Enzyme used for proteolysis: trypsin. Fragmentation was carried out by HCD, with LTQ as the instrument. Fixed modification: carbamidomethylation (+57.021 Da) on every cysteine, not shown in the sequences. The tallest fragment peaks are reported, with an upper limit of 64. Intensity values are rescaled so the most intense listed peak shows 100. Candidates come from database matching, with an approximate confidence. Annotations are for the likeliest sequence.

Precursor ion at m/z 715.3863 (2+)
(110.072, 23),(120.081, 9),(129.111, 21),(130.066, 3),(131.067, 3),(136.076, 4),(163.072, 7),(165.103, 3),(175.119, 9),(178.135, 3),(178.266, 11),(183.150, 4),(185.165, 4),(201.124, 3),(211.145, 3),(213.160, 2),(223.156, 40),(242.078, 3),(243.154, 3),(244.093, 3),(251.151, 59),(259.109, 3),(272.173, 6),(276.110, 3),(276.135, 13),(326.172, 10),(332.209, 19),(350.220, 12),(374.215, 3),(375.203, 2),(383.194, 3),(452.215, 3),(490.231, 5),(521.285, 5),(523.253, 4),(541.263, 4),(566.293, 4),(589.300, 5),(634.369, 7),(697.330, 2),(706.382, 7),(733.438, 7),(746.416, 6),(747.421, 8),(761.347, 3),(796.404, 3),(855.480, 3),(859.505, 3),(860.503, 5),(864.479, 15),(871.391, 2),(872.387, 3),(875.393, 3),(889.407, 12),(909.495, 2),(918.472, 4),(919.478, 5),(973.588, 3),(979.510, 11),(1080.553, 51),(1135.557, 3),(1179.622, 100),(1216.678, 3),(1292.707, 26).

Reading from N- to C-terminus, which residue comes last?
The residue is arginine (R).

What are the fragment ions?
y1 +R at 175.119 | y4 +AAG at 374.215 | y5 +F at 521.285 | y6 +L at 634.369 | y7 +V at 733.438 | y8 +M at 864.479 | y9 +D at 979.510 | y10 +T at 1080.553 | y11 +V at 1179.622 | y12 +L at 1292.707 | b2 +HL at 251.151 | b3 +V at 350.220 | b5 +TD at 566.293 | b6 +M at 697.330 | b7 +V at 796.404 | b8 +L at 909.495 | b3-H2O at 332.209 | a2 at 223.156 | prec-H2O++ at 706.382 | int LV-CO at 185.165 | int VT at 201.124 | int LV at 213.160 | imm(H) at 110.072 | imm(F) at 120.081

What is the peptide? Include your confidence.
HLVTDMVLFAAGR
Confidence in the match: 0.99
Next best: nothing close

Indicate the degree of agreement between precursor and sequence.
Computed m/z 715.3847, giving +2.3 ppm error.

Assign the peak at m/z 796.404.
The peak at m/z 796.404 is assigned to b7, which represents the first 7 residues (HLVTDMV), charge 1+.